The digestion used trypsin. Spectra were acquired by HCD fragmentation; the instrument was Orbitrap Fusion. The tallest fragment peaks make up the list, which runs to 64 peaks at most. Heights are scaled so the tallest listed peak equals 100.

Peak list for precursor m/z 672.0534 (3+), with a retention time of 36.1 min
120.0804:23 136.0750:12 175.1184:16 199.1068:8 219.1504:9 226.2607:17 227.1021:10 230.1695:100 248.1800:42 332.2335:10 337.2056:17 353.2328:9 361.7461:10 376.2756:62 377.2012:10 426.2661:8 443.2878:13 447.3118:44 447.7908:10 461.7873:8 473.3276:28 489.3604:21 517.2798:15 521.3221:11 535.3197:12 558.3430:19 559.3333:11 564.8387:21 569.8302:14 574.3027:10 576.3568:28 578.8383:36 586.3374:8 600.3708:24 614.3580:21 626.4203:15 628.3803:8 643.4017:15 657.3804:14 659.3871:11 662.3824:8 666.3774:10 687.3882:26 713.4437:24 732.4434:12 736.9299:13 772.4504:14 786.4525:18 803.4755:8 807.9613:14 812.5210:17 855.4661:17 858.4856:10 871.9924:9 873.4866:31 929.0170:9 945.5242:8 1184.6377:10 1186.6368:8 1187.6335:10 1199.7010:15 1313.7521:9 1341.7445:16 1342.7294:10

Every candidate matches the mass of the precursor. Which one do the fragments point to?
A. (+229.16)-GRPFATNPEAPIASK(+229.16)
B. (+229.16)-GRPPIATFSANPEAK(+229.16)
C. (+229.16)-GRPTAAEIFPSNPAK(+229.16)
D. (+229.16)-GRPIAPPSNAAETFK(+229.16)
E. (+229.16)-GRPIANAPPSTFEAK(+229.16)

Option B, (+229.16)-GRPPIATFSANPEAK(+229.16). Matches (b and y ions) = 2 for A, 12 for B, 4 for C, 2 for D and 4 for E.

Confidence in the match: high
Peak identities: 120.0804 = Imm-F, 230.1695 = tag ion, 337.2056 = y4++, 376.2756 = y1, 426.2661 = b2-NH3, 443.2878 = b2, 447.3118 = y2, 461.7873 = b7++, 535.3197 = b8++, 558.3430 = y3-H2O, 559.3333 = y3-NH3, 569.8302 = b9-H2O++, 576.3568 = y3, 578.8383 = b9++, 614.3580 = b10++, 666.3774 = p-NH3+++, 855.4661 = y14-H2O++, 858.4856 = y6, 945.5242 = y7, 1313.7521 = a11, 1341.7445 = b11